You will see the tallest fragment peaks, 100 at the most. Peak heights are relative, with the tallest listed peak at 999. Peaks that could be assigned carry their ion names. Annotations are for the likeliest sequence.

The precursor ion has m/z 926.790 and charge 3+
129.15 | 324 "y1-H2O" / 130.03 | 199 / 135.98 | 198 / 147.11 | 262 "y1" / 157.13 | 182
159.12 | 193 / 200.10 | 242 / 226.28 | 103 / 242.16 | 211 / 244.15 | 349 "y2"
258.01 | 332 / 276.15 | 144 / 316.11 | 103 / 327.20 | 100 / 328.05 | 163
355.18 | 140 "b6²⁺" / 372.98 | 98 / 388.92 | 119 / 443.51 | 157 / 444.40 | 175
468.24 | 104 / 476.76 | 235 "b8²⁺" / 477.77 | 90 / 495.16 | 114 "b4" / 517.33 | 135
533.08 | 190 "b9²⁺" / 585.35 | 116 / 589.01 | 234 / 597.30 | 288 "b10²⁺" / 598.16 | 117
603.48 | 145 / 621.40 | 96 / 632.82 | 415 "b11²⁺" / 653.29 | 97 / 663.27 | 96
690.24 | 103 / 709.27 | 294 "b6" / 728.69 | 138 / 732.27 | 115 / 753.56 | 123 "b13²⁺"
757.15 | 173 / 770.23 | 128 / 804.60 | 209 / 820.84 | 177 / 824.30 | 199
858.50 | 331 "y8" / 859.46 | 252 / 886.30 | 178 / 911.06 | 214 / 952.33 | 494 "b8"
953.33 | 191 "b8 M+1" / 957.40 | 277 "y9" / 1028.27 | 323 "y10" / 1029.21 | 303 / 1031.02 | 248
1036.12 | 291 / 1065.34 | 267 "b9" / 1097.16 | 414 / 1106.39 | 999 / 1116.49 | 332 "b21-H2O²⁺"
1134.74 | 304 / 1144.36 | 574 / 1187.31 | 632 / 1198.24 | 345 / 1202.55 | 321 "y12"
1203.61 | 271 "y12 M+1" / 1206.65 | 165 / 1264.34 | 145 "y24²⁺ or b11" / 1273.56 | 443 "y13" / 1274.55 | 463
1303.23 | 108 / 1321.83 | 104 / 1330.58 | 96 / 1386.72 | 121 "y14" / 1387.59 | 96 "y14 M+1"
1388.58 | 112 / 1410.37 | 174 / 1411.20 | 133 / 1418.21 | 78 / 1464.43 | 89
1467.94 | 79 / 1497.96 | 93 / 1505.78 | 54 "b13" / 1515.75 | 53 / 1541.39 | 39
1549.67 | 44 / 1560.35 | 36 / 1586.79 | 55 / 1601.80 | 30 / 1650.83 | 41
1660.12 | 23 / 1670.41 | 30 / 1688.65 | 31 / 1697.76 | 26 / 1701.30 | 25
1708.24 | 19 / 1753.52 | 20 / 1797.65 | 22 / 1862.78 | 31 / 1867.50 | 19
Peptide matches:
- NHQDDVNELQAQIASSAVTVEVDAPK (99%)
Modifications: none; Molecular formula: C116H188N34O45; Intensity explained: 34%; Stretches of unproven order: N1-D4, D5-V6, N7-E8, T19-A24

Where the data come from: organism=Xenopus laevis. Sample details: material: egg extract; extract: biotinylated H3.3 N-terminal tail peptide pull-down, streptavidin beads. Cleaved with trypsin. Instrument: Orbitrap Fusion; fragmentation: HCD. Fragment tolerance: 0.5 m/z.